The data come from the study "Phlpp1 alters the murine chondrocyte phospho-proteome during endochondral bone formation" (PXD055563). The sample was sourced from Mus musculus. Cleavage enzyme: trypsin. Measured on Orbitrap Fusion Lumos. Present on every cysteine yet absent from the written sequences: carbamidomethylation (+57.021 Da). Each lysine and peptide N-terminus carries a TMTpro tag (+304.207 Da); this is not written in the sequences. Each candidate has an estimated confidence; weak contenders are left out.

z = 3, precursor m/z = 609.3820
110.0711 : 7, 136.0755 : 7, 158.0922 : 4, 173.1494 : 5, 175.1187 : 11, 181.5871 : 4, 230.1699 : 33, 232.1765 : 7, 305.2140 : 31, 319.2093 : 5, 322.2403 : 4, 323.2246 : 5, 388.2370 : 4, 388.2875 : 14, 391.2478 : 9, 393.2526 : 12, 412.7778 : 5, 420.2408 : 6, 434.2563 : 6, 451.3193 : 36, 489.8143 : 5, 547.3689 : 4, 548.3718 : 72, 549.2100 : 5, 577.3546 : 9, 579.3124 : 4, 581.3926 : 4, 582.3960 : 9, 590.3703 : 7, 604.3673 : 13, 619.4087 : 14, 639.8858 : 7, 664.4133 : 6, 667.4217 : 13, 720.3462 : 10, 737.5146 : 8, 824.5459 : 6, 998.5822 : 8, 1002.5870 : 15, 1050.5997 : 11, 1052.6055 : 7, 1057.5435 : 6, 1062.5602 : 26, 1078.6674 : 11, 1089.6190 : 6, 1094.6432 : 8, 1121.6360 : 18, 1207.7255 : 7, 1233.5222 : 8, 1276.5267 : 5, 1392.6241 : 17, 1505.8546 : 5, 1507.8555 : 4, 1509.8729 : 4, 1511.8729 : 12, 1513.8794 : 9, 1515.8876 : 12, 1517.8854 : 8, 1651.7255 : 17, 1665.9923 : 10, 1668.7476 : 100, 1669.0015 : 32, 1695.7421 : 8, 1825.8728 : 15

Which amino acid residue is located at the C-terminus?
It is lysine (K).

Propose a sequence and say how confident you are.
{"KSPGTQAPK": 0.99}

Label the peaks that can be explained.
305.2140 -> whole tag | 412.7778 -> b2++ | 451.3193 -> y1 | 489.8143 -> b4++ | 548.3718 -> y2 | 604.3673 -> b6++ | 619.4087 -> y3 | 639.8858 -> b7++ | 737.5146 -> b1 | 824.5459 -> b2 | 1002.5870 -> y7 | 1089.6190 -> y8 | 1207.7255 -> b6